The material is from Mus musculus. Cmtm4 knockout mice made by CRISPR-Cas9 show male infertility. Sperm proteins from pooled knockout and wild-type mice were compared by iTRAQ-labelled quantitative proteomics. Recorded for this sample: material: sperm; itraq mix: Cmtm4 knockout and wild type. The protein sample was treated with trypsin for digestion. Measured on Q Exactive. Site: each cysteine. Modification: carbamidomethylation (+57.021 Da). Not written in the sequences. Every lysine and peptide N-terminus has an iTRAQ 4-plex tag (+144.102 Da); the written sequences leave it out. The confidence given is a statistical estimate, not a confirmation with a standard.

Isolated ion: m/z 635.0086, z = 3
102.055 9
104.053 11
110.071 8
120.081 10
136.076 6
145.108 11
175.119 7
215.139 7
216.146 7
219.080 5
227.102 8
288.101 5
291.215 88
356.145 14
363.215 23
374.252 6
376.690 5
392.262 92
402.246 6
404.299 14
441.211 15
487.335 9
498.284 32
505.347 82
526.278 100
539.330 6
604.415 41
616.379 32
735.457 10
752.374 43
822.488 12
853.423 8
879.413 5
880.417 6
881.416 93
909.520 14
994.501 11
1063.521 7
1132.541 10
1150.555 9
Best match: AFYPEEISSMVLTK (0.99)
PTMs: only the fixed ones
Chemical formula: C82[13C]6H139N17[15N]2O25S
Theoretical neutral mass: 1902.0052 Da
Cleavages seen: 12 of 13
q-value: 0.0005
Ions assigned: 291.215 [y1], 392.262 [y2], 505.347 [y3], 604.415 [y4], 735.457 [y5], 822.488 [y6], 909.520 [y7], 216.146 [b1], 363.215 [b2], 526.278 [b3], 752.374 [b5], 881.416 [b6], 994.501 [b7], 374.252 [y2-H2O], 487.335 [y3-H2O], 1063.521 [b8-H2O], 1150.555 [b9-H2O], 498.284 [a3], 853.423 [a6], 215.139 [internal LT], 219.080 [internal SM], 227.102 [internal PE], 356.145 [internal PEE], 102.055 [immonium E], 104.053 [immonium M], 120.081 [immonium F], 136.076 [immonium Y], 145.108 [intact tag]